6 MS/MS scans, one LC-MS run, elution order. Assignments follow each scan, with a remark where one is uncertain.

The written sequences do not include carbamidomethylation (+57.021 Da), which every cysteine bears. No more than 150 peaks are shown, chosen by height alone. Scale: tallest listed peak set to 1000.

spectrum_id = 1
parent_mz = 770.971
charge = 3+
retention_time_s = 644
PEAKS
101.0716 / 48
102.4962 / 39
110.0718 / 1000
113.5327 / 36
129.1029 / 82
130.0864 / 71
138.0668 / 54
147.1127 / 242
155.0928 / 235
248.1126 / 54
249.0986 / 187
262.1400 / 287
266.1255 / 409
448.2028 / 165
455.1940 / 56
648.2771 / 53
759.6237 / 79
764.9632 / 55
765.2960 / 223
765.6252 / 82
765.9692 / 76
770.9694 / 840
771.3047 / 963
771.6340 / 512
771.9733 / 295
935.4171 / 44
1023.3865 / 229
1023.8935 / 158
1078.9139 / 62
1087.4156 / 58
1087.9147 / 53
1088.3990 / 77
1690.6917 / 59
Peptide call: HQSEQGNQGQESDSEAEGEDK, carrying a sodium ion in place of a proton (+21.982 Da) at an undetermined site [40%]; else none of these [60%]
Fragment ions:
110.0718,immonium H
771.3047,parent+++ isotope
770.9694,parent+++
771.6340,parent+++ 2nd isotope
266.1255,b2
771.9733,parent+++ 3rd isotope
262.1400,y2
147.1127,y1
1023.3865,y19++
765.2960,parent-NH3+++
249.0986,b2-NH3
448.2028,y4
1023.8935,y19++ isotope
765.6252,parent-NH3+++ isotope
129.1029,y1-H2O
1088.3990,y10
130.0864,y1-NH3
1078.9139,y20-NH3++
1087.4156,y20++
455.1940,b8++
764.9632,parent-H2O+++
248.1126,b2-H2O
1087.9147,y20++ isotope
648.2771,y6
101.0716,immonium Q

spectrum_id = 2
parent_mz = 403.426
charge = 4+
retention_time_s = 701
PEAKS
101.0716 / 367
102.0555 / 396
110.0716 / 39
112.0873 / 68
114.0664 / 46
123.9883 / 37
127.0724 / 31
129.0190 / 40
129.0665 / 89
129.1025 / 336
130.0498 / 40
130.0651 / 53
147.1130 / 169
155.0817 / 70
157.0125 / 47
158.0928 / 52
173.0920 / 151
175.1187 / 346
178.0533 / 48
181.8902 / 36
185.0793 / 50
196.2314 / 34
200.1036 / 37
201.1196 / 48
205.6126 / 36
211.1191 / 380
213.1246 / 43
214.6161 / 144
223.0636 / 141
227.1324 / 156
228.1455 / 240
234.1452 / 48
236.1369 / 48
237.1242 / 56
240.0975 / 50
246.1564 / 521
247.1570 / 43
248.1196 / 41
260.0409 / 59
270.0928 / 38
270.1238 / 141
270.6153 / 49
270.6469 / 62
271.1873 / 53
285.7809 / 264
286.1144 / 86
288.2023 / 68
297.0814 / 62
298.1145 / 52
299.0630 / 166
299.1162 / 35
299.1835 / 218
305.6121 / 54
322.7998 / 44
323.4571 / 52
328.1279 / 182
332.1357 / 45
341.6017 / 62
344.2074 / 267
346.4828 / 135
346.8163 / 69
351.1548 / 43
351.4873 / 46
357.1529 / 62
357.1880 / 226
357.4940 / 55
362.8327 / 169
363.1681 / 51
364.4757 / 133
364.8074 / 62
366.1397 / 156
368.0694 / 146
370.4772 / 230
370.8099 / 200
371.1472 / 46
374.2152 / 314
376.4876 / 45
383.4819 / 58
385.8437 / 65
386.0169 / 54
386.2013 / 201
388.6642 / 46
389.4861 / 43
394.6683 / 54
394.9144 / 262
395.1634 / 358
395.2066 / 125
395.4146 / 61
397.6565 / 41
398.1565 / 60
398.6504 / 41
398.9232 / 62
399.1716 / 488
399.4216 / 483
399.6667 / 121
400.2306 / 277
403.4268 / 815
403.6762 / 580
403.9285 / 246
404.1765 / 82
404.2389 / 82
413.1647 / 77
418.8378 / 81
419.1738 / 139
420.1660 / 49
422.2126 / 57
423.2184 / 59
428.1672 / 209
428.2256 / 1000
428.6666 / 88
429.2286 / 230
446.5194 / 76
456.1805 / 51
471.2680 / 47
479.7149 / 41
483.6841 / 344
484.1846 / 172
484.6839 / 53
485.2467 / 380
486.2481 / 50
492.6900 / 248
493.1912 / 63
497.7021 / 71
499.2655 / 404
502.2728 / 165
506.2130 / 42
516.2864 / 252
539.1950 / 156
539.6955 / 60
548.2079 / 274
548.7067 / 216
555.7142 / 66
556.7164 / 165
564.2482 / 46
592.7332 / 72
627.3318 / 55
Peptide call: ARAEAQEAEDQQAR with a calcium ion in place of two protons (+37.947 Da) (unlocalised) [90%]
Fragment ions:
428.2256,b4
403.4268,parent++++
403.6762,parent++++ isotope
246.1564,y2
399.1716,parent-NH3++++
399.4216,parent-NH3++++ isotope
499.2655,b5
102.0555,immonium E
211.1191,b2-NH3
485.2467,y4-NH3
101.0716,immonium Q
175.1187,y1
483.6841,y8-H2O++
374.2152,y3
400.2306,a4
548.2079,y9-NH3++
492.6900,y8++
403.9285,parent++++ 2nd isotope
228.1455,b2
429.2286,b4 isotope
357.1880,y3-NH3
299.1835,b3
548.7067,y9-NH3++ isotope
428.1672,y7++
328.1279,y5++
484.1846,y8-H2O++ isotope
556.7164,y9++
502.2728,y4
214.6161,b4++
428.6666,y7++ isotope
404.1765,parent++++ 3rd isotope
112.0873,immonium R-NH3
493.1912,y8++ isotope
398.9232,parent-H2O++++
271.1873,a3
484.6839,y8-H2O++ 2nd isotope
158.0928,y1-NH3
486.2481,y4-NH3 isotope
471.2680,a5
247.1570,y2 isotope
200.1036,internal AQ
205.6126,b4-H2O++

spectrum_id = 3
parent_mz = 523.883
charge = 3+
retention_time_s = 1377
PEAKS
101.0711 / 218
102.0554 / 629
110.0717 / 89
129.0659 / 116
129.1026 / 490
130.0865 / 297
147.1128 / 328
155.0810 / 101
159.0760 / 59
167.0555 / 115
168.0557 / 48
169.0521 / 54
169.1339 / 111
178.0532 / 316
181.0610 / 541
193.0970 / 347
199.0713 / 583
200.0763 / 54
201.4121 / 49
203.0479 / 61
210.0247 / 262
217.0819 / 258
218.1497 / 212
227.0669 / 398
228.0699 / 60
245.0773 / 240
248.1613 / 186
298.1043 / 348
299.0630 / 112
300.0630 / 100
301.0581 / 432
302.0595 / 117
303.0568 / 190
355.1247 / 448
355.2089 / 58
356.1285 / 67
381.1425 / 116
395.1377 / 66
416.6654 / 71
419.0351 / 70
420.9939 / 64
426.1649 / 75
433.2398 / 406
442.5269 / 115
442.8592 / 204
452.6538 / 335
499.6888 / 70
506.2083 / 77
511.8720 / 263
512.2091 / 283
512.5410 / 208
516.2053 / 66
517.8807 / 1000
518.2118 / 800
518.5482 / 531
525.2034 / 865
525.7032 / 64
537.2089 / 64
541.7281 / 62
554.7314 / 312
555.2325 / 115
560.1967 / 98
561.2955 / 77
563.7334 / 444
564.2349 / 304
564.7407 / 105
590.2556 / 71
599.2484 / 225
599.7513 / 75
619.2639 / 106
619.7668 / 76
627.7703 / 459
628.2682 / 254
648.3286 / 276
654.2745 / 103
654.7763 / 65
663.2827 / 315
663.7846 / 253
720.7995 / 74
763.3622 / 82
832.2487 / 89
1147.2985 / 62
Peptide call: EDAGAPVEDSQGQTK, carrying a calcium ion in place of two protons (+37.947 Da) at an undetermined site [90%]
Species: Mus musculus
Fragment ions:
517.8807,parent-H2O+++
518.2118,parent-H2O+++ isotope
102.0554,a1
518.5482,parent-H2O+++ 2nd isotope
129.1026,y1-H2O
627.7703,y12++
355.1247,b4-H2O
563.7334,y10++
433.2398,y4
227.0669,b2-H2O
298.1043,b3-H2O
147.1128,y1
663.2827,y13++
554.7314,y10-H2O++
564.2349,y10++ isotope
130.0865,y1-NH3
648.3286,y6
217.0819,a2
628.2682,y12++ isotope
663.7846,y13++ isotope
245.0773,b2
599.2484,y11++
101.0711,immonium Q
248.1613,y2
129.0659,internal AG
555.2325,y10-H2O++ isotope
442.5269,y13+++
619.2639,y12-NH3++
564.7407,y10++ 2nd isotope
654.2745,y13-H2O++
763.3622,y7
561.2955,y5
506.2083,y9-H2O++
619.7668,y12-NH3++ isotope
599.7513,y11++ isotope
426.1649,b5-H2O
720.7995,y14++
590.2556,y11-H2O++
356.1285,b4-H2O isotope
654.7763,y13-H2O++ isotope
228.0699,b2-H2O isotope

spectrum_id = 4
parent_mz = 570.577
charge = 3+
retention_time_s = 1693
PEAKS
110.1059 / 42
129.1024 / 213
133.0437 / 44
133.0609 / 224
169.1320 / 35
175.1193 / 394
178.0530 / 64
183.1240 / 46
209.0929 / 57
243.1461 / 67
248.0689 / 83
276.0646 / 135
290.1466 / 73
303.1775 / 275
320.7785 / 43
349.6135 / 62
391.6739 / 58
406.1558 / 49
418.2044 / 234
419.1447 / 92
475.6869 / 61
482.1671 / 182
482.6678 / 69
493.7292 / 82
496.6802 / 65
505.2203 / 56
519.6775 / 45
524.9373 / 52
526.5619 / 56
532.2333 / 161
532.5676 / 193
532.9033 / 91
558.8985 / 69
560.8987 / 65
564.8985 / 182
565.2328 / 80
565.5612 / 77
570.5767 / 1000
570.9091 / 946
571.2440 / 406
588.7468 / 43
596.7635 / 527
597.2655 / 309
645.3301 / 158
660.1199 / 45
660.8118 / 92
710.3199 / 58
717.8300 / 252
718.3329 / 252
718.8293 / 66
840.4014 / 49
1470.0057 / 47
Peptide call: DCNKPSPEDNIQDR plus a sodium ion in place of a proton (+21.982 Da), site not determined [90%]
Species: Mus musculus
Fragment ions:
570.5767,parent+++
570.9091,parent+++ isotope
596.7635,y10++
571.2440,parent+++ 2nd isotope
175.1193,y1
597.2655,y10++ isotope
717.8300,y12++
718.3329,y12++ isotope
418.2044,y3
532.5676,y13+++ isotope
564.8985,parent-NH3+++
532.2333,y13+++
645.3301,y5
276.0646,b2
660.8118,y11++
532.9033,y13+++ 2nd isotope
248.0689,a2
565.2328,parent-NH3+++ isotope
290.1466,y2
243.1461,internal NK
718.8293,y12++ 2nd isotope
391.6739,y6++
133.0437,immonium C(cam)

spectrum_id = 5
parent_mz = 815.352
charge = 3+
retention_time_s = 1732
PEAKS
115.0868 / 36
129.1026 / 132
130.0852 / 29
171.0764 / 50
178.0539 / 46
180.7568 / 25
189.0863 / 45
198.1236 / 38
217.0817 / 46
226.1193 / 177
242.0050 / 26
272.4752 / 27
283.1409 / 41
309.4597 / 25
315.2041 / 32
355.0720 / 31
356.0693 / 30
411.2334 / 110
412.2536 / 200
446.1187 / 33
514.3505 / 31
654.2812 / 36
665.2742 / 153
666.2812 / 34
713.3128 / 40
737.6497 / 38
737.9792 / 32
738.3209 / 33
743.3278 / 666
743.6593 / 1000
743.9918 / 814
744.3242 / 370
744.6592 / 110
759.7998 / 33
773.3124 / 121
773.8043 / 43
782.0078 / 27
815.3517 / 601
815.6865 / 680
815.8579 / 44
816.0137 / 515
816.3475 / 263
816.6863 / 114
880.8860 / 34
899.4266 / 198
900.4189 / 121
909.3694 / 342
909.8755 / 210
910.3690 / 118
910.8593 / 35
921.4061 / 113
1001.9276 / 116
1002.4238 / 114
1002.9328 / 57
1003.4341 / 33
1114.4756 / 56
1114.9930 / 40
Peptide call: TDPQGKPHCVCQDPETCPPAK plus a sodium ion in place of a proton (+21.982 Da), site not determined [40%]; else none of these [60%]
Fragment ions:
743.6593,y19+++ isotope
743.9918,y19+++ 2nd isotope
815.6865,parent+++ isotope
743.3278,y19+++
815.3517,parent+++
816.0137,parent+++ 2nd isotope
744.3242,y19+++ 3rd isotope
909.3694,y15++
816.3475,parent+++ 3rd isotope
909.8755,y15++ isotope
412.2536,y4
899.4266,y8
129.1026,y1-H2O
773.3124,b13++
910.3690,y15++ 2nd isotope
1001.9276,y17++
1002.4238,y17++ isotope
411.2334,internal PQGK
1002.9328,y17++ 2nd isotope
1114.4756,y19++
217.0817,b2
189.0863,a2
283.1409,internal PQG
1003.4341,y17++ 3rd isotope
315.2041,y3
130.0852,y1-NH3

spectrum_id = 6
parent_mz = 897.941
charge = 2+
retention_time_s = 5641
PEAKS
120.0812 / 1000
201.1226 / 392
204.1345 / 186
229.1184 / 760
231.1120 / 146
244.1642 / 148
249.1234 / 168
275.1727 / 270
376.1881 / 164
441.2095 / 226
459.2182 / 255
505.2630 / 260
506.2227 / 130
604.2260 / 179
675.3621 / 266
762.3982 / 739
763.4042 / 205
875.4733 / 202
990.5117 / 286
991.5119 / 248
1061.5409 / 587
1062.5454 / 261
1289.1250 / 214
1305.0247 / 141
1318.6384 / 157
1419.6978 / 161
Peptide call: no confident match

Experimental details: The study covers Homo sapiens and Mus musculus. The study develops an improved cisterna magna sampling method that yields larger volumes of blood-free cerebrospinal fluid from individual mice. Mouse CSF from wild-type mice at 3, 6 and 12 months, including repeated sampling of the same mice, was profiled by label-free proteomics and compared with human CSF from subjects without neurological disease. Proteins were proteolysed with trypsin. For these measurements the instrument was Q Exactive and fragmentation was done by HCD.